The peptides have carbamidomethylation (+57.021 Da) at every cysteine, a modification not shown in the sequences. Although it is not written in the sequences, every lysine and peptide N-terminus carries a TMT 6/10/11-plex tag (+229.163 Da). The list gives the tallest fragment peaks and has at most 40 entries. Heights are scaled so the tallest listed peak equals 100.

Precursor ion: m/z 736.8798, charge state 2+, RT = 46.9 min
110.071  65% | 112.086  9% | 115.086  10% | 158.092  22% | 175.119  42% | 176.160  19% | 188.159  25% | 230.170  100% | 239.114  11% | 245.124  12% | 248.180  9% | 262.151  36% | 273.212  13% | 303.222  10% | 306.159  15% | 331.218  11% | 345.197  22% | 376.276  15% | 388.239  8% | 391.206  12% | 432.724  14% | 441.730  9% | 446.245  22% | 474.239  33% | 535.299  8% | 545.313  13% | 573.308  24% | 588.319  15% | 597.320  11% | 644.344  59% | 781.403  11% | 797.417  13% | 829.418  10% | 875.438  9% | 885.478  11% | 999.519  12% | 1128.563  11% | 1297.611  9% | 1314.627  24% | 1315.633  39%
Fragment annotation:
| m/z | ion |
|---|---|
| 175.119 | y1 |
| 262.151 | y2 |
| 829.418 | y7 |
| 999.519 | y9 |
| 1128.563 | y10 |
| 345.197 | b1 |
| 474.239 | b2 |
| 573.308 | b3 |
| 644.344 | b4 |
| 781.403 | b5 |
| 391.206 | b5 2+ |
| 441.730 | b6 2+ |
| 158.092 | y1-NH3 |
| 245.124 | y2-NH3 |
| 432.724 | b6-H2O 2+ |
| 446.245 | a2 |
| 545.313 | a3 |
| 239.114 | int HT |
| 110.071 | imm. H |
| 112.086 | imm. R-NH3 |
| 230.170 | whole tag |
Assignment: DEVAHTVTESR
Match confidence: 0.99
Other contenders: none close
Formula: C58[13C]4H102N17[15N]O23
Precursor error: -1.3 ppm
Intensity explained: 67%
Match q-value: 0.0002
Species: Homo sapiens
Stretches of unproven order: V7-E9

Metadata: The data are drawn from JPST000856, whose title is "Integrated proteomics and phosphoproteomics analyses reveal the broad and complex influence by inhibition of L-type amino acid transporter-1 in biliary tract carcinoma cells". Taxon: Homo sapiens. Sample details: strain: KKU-213; material: biliary tract cancer cells; extract: whole proteome. Proteins were proteolysed with trypsin. The mass spectrometer was Q Exactive.